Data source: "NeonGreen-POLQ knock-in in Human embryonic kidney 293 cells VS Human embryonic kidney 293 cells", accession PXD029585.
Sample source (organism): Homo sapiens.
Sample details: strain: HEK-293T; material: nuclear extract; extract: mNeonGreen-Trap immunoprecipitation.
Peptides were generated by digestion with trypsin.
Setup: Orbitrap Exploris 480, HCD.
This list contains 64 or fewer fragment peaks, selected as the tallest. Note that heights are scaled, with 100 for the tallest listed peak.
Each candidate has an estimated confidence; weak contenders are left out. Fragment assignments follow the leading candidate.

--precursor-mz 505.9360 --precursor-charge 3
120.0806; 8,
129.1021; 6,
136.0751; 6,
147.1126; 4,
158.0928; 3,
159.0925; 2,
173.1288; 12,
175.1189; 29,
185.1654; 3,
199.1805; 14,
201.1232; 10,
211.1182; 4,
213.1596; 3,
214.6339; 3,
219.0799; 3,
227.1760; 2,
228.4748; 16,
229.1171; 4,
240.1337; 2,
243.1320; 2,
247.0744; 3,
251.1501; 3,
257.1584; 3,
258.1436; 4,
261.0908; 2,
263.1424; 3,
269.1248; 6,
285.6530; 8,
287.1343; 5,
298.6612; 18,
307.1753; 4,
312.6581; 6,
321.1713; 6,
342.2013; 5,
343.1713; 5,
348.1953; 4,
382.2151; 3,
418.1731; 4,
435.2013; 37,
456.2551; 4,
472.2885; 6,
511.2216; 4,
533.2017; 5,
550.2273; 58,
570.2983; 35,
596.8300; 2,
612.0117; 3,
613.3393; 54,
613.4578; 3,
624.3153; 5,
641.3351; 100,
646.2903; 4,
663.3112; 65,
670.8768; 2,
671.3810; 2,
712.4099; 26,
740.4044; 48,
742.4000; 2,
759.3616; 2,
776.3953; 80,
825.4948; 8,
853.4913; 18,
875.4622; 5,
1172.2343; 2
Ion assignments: 175.12 y1 +R | 435.20 y3 +ME | 550.23 y4 +D | 663.31 y5 +I | 776.40 y6 +L | 875.46 y7 +V | 343.17 b3 +ARD | 456.26 b4 +I | 570.30 b5 +N | 285.65 b5(2+) | 641.34 b6 +A | 321.17 b6(2+) | 740.40 b7 +V | 853.49 b8 +L | 158.09 y1-17 | 287.13 y2-17 | 418.17 y3-17 | 533.20 y4-17 | 646.29 y5-17 | 759.36 y6-17 | 211.12 b2-17 | 312.66 b6-17(2+) | 613.34 a6 | 712.41 a7 | 825.49 a8 | 185.17 int(VL-28) | 199.18 int(LI-28) | 201.12 int(DI-28) | 213.16 int(VL) | 219.08 int(DM-28) | 227.18 int(LI) | 229.12 int(DI) | 247.07 int(DM) | 261.09 int(ME) | 342.20 int(LID)
Top candidate: ARDINAVLIDMER 0.99
Explained intensity: 83% | Cleavages seen: 9 of 12 | From protein: Double-stranded RNA-specific adenosine deaminase (ADAR, P55265) | Protein positions: 327-339 | Species: Homo sapiens